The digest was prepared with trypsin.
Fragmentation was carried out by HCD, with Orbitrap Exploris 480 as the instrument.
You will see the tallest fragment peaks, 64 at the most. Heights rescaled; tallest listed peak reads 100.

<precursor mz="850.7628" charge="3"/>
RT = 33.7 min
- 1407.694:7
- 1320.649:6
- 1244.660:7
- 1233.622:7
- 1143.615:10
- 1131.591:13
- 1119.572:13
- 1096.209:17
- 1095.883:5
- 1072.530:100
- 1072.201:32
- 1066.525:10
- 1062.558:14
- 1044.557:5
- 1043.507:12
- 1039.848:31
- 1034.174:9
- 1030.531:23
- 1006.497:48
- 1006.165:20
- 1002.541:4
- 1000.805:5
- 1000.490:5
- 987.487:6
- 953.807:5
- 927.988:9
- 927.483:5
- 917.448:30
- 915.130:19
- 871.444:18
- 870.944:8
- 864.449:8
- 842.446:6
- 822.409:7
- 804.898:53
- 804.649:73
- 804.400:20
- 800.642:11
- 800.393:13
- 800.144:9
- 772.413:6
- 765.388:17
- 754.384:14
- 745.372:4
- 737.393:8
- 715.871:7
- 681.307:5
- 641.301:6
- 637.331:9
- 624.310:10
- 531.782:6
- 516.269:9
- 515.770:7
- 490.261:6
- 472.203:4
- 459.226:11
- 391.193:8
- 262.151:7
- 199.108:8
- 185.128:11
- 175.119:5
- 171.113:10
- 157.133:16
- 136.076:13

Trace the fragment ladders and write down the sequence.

The precursor ion (m/z 850.7628, charge 3+) has a neutral mass of 2549.267 Da.

The y-ion series, read from the C-terminus, with a start of 19.018 (water plus a proton):
y1 175.119: +156.101 = R
y2 262.151: +87.032 = S
y3 391.193: +129.042 = E
y4 490.261: +99.068 = V
y5 637.331: +147.070 = F
y6 765.388: +128.057 = Q
y7 864.449: +99.061 = V
y9 1062.558: +198.109 = a gap that fits P + T (order open)
y10 1119.572: +57.014 = G
y11 1233.622: +114.050 = N
y12 1320.649: +87.027 = S
y13 1407.694: +87.045 = S
From the last y ion to the intact peptide (MH+): 1142.58 = an unresolved gap

With a proton (1.007) as the starting point, the b ladder from the N-terminus reads:
b? 641.301: +640.294 = an unresolved gap
b? 754.384: +113.083 = L/I
b? 917.448: +163.064 = Y
b? 1030.531: +113.083 = L/I
b? 1143.615: +113.084 = L/I

Putting the steps together: (640.294 Da)LYLLSSNG(198.109 Da)VQFVESR. This is not a full sequence. L stands for leucine or isoleucine, which have the same mass.

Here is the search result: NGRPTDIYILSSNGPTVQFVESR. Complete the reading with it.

NGRPTD accounts for the 640.294 gap (calc. 640.293).
PT accounts for the 198.109 gap (calc. 198.100).
Calculated mass 2549.287 Da; observed 2549.267 Da.

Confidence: high, 90%
Fragment ions:
imm. Y: 136.076
y1: 175.119
y2: 262.151
y3: 391.193
b8^2: 459.226
y4: 490.261
b9^2: 515.770
y9^2: 531.782
y5: 637.331
b6: 641.301
b7: 754.384
y6: 765.388
y7: 864.449
b8: 917.448
a9: 1002.541
b9: 1030.531
y9: 1062.558
y10: 1119.572
b10: 1143.615
y11: 1233.622
y12: 1320.649
y13: 1407.694
Likely interfering peptide: ASLGEISSALEKHFGR, 2+, precursor 851.45. Ions: y4 516.269, b8 745.372, y9 1044.557, y10 1131.591